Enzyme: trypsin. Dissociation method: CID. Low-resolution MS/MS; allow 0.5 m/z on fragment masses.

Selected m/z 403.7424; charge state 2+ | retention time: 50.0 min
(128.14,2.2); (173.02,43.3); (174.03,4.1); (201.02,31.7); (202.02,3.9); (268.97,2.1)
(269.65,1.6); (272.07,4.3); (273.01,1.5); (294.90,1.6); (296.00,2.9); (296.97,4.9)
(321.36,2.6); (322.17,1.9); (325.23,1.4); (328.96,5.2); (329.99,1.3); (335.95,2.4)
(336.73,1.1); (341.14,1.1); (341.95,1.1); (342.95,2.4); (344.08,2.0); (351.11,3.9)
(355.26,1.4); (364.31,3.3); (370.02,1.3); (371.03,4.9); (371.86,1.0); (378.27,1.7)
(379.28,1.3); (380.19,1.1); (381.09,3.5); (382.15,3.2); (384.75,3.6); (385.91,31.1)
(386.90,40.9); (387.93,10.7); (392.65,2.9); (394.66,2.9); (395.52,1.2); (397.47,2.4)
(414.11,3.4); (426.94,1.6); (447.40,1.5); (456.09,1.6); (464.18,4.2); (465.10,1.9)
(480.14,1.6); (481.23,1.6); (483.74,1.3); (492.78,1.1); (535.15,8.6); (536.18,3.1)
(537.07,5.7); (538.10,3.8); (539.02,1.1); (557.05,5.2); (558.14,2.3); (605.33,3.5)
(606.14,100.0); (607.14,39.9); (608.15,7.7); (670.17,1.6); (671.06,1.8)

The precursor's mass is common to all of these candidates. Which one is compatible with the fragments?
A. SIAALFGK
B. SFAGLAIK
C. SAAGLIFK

A: SIAALFGK. Per candidate, the matched b and y ions number 8 for A, 0 for B and 0 for C.

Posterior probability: 85%
Annotation: a2 173.02, b2 201.02, b3 272.07, y3 351.11, precursor-H2O 2+ 394.66, y4 464.18, y5 535.15, y5 isotope 536.18, y6 606.14, y6 isotope 607.14